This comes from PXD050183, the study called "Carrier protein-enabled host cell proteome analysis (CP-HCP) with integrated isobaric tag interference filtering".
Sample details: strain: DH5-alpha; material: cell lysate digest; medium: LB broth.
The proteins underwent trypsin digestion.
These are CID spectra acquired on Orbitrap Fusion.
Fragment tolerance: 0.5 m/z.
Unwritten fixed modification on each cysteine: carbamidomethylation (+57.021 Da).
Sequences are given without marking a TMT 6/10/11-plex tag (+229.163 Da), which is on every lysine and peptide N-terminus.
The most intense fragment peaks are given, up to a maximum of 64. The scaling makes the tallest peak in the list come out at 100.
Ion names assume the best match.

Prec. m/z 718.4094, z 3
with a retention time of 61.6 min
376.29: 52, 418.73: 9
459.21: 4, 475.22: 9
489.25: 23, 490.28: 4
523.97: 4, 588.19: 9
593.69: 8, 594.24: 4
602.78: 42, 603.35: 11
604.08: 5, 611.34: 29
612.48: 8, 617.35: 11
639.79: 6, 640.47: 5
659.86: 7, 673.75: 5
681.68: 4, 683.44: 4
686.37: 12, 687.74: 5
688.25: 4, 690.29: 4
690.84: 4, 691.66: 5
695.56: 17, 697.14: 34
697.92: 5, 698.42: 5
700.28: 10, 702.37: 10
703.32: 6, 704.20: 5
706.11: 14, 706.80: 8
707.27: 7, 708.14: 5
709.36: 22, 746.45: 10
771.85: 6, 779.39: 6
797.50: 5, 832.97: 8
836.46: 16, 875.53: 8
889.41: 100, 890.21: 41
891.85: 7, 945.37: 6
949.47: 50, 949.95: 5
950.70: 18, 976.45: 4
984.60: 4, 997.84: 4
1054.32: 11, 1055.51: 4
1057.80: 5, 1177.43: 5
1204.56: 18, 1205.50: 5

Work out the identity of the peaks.
y1 (376.29), y2 (489.25), y3 (617.35), y4 (746.45), y5 (875.53), y6 (976.45), y8 (1204.56), y8²⁺ (602.78), y10²⁺ (687.74), y12²⁺ (771.85), b4 (611.34), b6 (779.39), b7 (836.46), b7²⁺ (418.73), b8 (949.47), b8²⁺ (475.22), b11²⁺ (639.79), b14²⁺ (832.97), b15²⁺ (889.41), b12-H2O²⁺ (695.56), y2+i (490.28), b4+i (612.48), y8+i (1205.50)

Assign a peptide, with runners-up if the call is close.
GPQVPAGLPMTEEQLK
Probability: 99%

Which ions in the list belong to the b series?
b4, b6, b7, b8, b11, b14 and b15.

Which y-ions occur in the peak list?
y1, y2, y3, y4, y5, y6, y8, y10 and y12.